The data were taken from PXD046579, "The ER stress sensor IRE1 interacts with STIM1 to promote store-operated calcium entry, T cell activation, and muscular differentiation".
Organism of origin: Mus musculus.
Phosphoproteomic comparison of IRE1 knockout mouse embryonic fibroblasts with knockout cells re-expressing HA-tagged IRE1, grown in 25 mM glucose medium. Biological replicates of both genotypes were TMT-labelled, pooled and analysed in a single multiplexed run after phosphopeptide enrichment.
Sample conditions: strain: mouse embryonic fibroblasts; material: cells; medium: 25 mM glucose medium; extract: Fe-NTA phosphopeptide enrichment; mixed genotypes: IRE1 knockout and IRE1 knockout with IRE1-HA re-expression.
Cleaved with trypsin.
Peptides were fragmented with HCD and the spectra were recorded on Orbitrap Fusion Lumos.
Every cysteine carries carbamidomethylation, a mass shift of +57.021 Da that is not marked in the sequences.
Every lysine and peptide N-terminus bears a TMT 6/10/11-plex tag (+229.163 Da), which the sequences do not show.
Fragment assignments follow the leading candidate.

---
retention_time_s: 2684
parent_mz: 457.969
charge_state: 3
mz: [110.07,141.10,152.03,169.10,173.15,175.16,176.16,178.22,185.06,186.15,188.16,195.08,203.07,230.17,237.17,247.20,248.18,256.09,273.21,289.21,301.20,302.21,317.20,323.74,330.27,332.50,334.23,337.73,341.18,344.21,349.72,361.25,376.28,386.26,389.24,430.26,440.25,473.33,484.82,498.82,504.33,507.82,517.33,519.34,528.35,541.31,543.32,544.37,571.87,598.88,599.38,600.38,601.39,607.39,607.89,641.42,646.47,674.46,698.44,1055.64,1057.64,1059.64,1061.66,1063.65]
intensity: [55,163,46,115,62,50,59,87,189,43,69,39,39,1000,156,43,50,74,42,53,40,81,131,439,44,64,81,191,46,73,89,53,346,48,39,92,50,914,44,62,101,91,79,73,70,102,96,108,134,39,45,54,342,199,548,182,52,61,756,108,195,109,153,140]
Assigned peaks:
mz,ion
230.17,cleaved tag
237.17,y2++
289.21,a1
317.20,b1
376.28,y1
473.33,y2
498.82,b6++
528.35,y6++
Call: SAPGKPK (confidence 70%)
Observed mass: 1370.885 Da